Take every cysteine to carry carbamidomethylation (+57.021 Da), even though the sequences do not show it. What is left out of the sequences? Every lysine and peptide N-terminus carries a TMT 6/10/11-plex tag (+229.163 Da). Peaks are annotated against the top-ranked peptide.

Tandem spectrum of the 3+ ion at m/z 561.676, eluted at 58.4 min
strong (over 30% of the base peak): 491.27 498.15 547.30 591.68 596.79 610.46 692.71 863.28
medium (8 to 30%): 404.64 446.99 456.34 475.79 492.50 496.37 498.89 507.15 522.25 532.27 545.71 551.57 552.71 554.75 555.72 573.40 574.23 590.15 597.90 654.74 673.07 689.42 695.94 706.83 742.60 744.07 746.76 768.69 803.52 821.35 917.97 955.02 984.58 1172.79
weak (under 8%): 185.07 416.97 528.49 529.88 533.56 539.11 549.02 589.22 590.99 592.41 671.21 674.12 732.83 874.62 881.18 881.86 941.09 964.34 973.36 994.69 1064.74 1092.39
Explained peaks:
mz,ion
491.27,y2 +DK
590.15,y3 +V
689.42,y4 +V
475.79,y6²⁺ +FI
532.27,y7²⁺ +L
994.69,b6
498.15,b6²⁺
547.30,b7²⁺ +V
654.74,b9²⁺ +VD
573.40,y3-NH3
596.79,b8²⁺ or y8²⁺
555.72,parent-H2O³⁺
Best match: YVELFIVVDK - 0.98
Modifications: only the fixed ones; Theoretical neutral mass: 1682.0060 Da; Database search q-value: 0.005; Species: Homo sapiens; Measured neutral mass: 1682.006 Da; Stretches of unproven order: Y1-E3, F5-I6

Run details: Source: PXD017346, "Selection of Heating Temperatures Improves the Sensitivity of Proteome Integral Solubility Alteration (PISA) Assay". Biological source: Homo sapiens. The sample was digested using trypsin. Mass spectrometer: Orbitrap Fusion. Fragmentation method: CID. Fragments were measured at unit resolution, so match them within 0.5 m/z.